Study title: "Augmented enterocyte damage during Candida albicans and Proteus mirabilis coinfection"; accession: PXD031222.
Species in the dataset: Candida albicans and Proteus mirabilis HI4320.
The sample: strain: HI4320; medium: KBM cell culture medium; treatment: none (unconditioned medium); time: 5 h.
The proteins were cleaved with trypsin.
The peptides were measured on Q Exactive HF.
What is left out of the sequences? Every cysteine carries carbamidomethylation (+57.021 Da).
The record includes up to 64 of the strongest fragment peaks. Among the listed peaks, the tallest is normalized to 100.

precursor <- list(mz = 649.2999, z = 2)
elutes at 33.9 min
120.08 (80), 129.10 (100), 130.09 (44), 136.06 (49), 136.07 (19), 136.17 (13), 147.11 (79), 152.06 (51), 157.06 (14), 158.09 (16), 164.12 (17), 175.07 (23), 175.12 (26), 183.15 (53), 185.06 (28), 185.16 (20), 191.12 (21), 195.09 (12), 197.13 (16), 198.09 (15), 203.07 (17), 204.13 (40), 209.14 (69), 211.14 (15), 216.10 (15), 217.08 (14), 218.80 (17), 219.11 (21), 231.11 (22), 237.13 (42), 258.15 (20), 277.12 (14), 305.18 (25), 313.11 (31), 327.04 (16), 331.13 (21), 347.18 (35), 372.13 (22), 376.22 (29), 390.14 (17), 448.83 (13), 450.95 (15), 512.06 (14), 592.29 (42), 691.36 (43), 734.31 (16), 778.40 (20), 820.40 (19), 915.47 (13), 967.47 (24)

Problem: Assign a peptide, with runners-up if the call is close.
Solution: DSQFEVTDTQK (high)

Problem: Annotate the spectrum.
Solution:
imm F: 120.08
y1-H2O+: 129.10
y1-NH3+: 130.09
y1+: 147.11
a2+: 175.07
b2-H2O+: 185.06
b2+: 203.07
y2-NH3+: 258.15
b3-H2O+: 313.11
b3+: 331.13
y3+: 376.22
y5+: 592.29
y6+: 691.36
y7+: 820.40
y8+: 967.47